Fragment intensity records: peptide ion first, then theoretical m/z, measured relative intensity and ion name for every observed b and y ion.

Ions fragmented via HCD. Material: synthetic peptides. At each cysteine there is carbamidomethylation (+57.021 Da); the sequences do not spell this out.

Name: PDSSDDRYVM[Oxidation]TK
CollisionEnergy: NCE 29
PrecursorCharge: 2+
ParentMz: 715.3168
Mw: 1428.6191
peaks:
picco 147.1128: 18 = y1
picco 248.1605: 57 = y2
picco 395.1959: 45 = y3
picco 468.6883: 5 = b8^2
picco 494.2643: 6 = y4
picco 518.2225: 8 = b9^2
picco 591.7402: 14 = b10^2
picco 657.3276: 48 = y5
picco 773.3060: 92 = b7
picco 936.3694: 54 = b8
picco 1035.4377: 100 = b9
picco 1182.4731: 55 = b10
picco 1283.5209: 14 = b11

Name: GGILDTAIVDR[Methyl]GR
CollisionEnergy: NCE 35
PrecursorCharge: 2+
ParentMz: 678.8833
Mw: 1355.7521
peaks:
picco 175.1190: 8 = y1
picco 228.1343: 39 = b3
picco 232.1404: 5 = y2
picco 341.2183: 4 = b4
picco 400.7405: 9 = y7^2
picco 402.2572: 25 = y3
picco 451.2643: 100 = y8^2
picco 508.7778: 4 = y9^2
picco 557.2930: 5 = b6
picco 565.3198: 17 = y10^2
picco 616.3525: 4 = y5
picco 621.8619: 4 = y11^2
picco 628.3301: 4 = b7
picco 901.5214: 4 = y8
picco 1016.5483: 3 = y9

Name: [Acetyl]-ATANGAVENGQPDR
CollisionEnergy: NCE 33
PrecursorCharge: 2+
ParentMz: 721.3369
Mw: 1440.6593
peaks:
picco 175.1190: 63 = y1
picco 215.1026: 43 = b2
picco 286.1397: 37 = b3
picco 387.1987: 100 = y3
picco 400.1827: 13 = b4
picco 457.2041: 79 = b5
picco 515.2573: 9 = y4
picco 528.2413: 19 = b6
picco 572.2787: 34 = y5
picco 686.3217: 42 = y6
picco 815.3642: 67 = y7
picco 914.4326: 56 = y8
picco 985.4697: 20 = y9
picco 1042.4912: 32 = y10
picco 1156.5342: 21 = y11

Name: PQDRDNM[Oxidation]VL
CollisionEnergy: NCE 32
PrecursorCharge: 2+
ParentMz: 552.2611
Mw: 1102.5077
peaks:
picco 132.1019: 5 = y1
picco 226.1186: 8 = b2
picco 231.1703: 6 = y2
picco 306.6404: 2 = b5^2
picco 341.1456: 4 = b3
picco 363.6619: 23 = b6^2
picco 437.1796: 100 = b7^2
picco 486.7138: 10 = b8^2
picco 497.2467: 3 = b4
picco 612.2736: 6 = b5
picco 726.3165: 19 = b6
picco 763.3767: 2 = y6
picco 873.3519: 30 = b7
picco 878.4036: 10 = y7
picco 972.4203: 5 = b8
picco 1006.4622: 10 = y8

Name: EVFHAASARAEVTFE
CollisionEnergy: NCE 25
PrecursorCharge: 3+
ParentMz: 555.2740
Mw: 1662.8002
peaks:
picco 148.0604: 66 = y1
picco 229.1183: 6 = b2
picco 295.1288: 31 = y2
picco 396.1765: 2 = y3
picco 485.2487: 3 = b9^2
picco 495.2449: 1 = y4
picco 513.2456: 3 = b4
picco 520.7672: 2 = b10^2
picco 576.2882: 7 = y11^2
picco 584.2827: 5 = b5
picco 585.2885: 13 = b11^2
picco 634.8228: 31 = b12^2
picco 644.8177: 2 = y12^2
picco 655.3198: 2 = b6
picco 685.3466: 100 = b13^2
picco 758.8808: 22 = b14^2
picco 1369.6859: 1 = b13

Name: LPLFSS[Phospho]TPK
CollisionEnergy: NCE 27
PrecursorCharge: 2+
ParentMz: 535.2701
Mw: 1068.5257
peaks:
picco 147.1128: 2 = y1
picco 211.1441: 42 = b2
picco 244.1656: 8 = y2
picco 324.2282: 11 = b3
picco 345.2133: 4 = y3
picco 471.2966: 7 = b4
picco 478.7281: 100 = y8^2
picco 512.2116: 2 = y4
picco 558.3286: 1 = b5
picco 599.2437: 5 = y5
picco 746.3121: 25 = y6
picco 859.3961: 28 = y7
picco 956.4489: 15 = y8

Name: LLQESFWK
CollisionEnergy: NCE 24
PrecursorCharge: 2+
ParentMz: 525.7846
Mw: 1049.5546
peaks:
picco 147.1128: 5 = y1
picco 227.1754: 38 = b2
picco 333.1921: 6 = y2
picco 355.2340: 7 = b3
picco 412.7005: 19 = y6^2
picco 469.2425: 12 = y7^2
picco 480.2605: 3 = y3
picco 484.2766: 2 = b4
picco 567.2925: 9 = y4
picco 696.3351: 27 = y5
picco 824.3937: 100 = y6
picco 937.4778: 19 = y7

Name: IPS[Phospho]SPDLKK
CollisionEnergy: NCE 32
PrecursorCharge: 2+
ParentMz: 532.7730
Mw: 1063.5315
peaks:
picco 147.1128: 51 = y1
picco 211.1441: 26 = b2
picco 275.2078: 15 = y2
picco 300.6894: 3 = y5^2
picco 344.2054: 2 = y6^2
picco 378.1425: 6 = b3
picco 388.2918: 31 = y3
picco 465.1745: 3 = b4
picco 476.2310: 100 = y8^2
picco 503.3188: 4 = y4
picco 600.3715: 27 = y5
picco 677.2542: 20 = b6
picco 687.4036: 25 = y6
picco 790.3383: 3 = b7
picco 918.4332: 7 = b8
picco 951.4547: 11 = y8

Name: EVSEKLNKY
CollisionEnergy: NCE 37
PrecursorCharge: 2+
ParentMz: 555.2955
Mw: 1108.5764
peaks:
picco 182.0812: 50 = y1
picco 229.1183: 44 = b2
picco 310.1761: 52 = y2
picco 316.1503: 6 = b3
picco 333.2027: 8 = y5^2
picco 397.7240: 3 = y6^2
picco 424.2191: 53 = y3
picco 441.2400: 36 = y7^2
picco 445.1929: 5 = b4
picco 464.7585: 21 = b8^2
picco 490.7742: 10 = y8^2
picco 537.3031: 36 = y4
picco 573.2878: 15 = b5
picco 665.3981: 58 = y5
picco 686.3719: 14 = b6
picco 794.4407: 17 = y6
picco 800.4149: 12 = b7
picco 881.4727: 100 = y7
picco 928.5098: 8 = b8
picco 980.5411: 5 = y8